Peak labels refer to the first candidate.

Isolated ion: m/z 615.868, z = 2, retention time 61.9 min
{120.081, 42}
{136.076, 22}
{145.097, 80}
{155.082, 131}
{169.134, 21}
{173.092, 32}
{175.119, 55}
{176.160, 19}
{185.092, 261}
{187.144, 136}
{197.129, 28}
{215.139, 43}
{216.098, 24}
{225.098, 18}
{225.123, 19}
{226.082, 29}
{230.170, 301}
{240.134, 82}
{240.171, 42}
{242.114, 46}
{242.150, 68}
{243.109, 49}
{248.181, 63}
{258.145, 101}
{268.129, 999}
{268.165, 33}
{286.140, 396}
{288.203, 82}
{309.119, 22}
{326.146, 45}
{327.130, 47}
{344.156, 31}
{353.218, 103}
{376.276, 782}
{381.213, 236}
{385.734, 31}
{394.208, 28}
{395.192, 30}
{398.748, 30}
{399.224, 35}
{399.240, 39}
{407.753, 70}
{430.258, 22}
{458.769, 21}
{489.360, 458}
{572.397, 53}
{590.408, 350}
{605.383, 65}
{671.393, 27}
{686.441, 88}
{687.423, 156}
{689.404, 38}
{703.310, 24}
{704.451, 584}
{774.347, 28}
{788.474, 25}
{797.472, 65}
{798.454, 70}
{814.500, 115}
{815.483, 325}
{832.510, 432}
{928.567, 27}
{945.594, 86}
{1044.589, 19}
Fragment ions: internal AT-CO 145.097; internal AT-H2O 155.082; internal AT 173.092; b2 185.092; internal TI-CO 187.144; internal TI-H2O 197.129; internal TI 215.139; internal NT 216.098; tag ion 230.170; internal IQ 242.150; internal QN 243.109; a3 258.145; b3-H2O 268.129; b3 286.140; internal QNT-H2O 326.146; internal QNT 344.156; y1 376.276; b4-H2O 381.213; b4 399.224; y5-H2O++ 407.753; y2 489.360; y3-H2O 572.397; y3 590.408; y4-H2O 686.441; y4-NH3 687.423; y4 704.451; y5-H2O 814.500; y5-NH3 815.483; y5 832.510; y6-NH3 928.567; y6 945.594
Putative peptide: [+42.0106]-AATIQNTLK[+229.1629]
P(correct): 99%
Modifications: acetylation on the N-terminus and a TMT 6/10/11-plex tag on K9
Monoisotopic mass: 1229.7182 Da
Explained intensity: 83%
Backbone bonds with an ion: 7 of 8
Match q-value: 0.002

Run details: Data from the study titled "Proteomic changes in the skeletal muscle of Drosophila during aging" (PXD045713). The specimen is from Drosophila melanogaster. The proteins underwent trypsin digestion. Precursors were fragmented using HCD; instrument: Orbitrap Fusion.